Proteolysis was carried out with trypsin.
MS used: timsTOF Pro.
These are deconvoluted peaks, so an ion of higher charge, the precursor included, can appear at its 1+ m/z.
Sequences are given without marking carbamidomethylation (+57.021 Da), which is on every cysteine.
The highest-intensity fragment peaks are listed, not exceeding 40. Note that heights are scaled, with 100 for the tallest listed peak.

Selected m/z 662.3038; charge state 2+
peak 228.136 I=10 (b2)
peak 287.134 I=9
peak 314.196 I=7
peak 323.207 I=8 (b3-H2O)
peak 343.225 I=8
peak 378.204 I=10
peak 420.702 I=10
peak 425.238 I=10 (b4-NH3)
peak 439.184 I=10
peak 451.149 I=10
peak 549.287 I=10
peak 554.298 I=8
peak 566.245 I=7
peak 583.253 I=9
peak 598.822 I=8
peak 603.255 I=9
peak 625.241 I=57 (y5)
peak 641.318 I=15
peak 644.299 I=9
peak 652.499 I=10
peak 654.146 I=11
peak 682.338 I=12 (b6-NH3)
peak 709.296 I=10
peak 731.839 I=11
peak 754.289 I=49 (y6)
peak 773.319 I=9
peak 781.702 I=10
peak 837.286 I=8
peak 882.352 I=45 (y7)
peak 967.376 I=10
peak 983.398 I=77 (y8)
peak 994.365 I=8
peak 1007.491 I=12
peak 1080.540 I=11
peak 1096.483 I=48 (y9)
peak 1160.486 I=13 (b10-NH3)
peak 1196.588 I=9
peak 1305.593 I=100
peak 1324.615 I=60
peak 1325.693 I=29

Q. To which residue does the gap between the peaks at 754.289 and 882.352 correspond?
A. For a gap of 128.063, the match is glutamine (Q), with residue mass 128.059.

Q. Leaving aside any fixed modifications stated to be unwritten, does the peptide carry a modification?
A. No, none to report.

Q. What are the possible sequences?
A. QVITQEGCTCK
Certainty: 99%

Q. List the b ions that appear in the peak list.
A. b2.

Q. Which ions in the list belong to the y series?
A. y5, y6, y7, y8 and y9.